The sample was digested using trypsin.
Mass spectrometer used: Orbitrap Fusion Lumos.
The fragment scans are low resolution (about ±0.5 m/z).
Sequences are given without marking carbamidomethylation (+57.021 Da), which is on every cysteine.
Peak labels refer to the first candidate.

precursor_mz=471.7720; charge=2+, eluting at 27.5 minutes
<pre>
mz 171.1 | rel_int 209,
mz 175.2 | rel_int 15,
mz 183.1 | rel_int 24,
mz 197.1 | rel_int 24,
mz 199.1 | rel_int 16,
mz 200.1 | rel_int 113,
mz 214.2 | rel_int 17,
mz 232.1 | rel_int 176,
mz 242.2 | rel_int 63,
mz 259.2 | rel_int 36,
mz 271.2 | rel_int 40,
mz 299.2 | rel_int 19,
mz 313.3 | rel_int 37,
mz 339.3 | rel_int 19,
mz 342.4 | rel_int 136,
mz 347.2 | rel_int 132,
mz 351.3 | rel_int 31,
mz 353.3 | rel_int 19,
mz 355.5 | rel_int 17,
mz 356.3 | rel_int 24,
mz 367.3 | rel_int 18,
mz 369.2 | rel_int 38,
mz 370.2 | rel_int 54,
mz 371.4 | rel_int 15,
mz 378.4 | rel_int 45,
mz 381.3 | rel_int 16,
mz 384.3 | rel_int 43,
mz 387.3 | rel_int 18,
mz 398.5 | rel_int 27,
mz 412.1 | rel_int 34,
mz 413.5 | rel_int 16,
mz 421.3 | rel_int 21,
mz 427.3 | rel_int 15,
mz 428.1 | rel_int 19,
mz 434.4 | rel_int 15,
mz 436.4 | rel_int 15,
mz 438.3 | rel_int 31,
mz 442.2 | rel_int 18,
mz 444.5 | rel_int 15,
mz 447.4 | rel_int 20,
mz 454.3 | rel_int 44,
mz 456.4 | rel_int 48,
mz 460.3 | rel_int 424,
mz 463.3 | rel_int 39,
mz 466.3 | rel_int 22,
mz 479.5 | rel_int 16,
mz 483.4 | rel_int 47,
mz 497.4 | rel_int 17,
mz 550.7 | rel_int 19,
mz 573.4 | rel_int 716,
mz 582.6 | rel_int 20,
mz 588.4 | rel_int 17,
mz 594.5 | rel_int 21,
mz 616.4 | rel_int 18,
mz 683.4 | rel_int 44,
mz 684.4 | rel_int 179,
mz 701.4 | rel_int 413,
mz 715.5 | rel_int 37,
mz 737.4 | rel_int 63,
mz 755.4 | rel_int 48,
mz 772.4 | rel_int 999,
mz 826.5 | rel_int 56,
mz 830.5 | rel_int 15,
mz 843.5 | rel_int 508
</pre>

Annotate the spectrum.
171.1 b2, 232.1 y2, 242.2 b3, 342.4 y6-H2O 2+, 347.2 y3, 351.3 y6 2+, 370.2 b4, 460.3 y4, 466.3 b5-NH3, 483.4 b5, 573.4 y5, 684.4 y6-NH3, 701.4 y6, 755.4 y7-NH3, 772.4 y7, 826.5 y8-NH3, 843.5 y8

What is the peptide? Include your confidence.
* VAAQLLDGR	99%

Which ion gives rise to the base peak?
m/z 772.4 is identified as y7, representing the last 7 residues (AQLLDGR), charge 1+.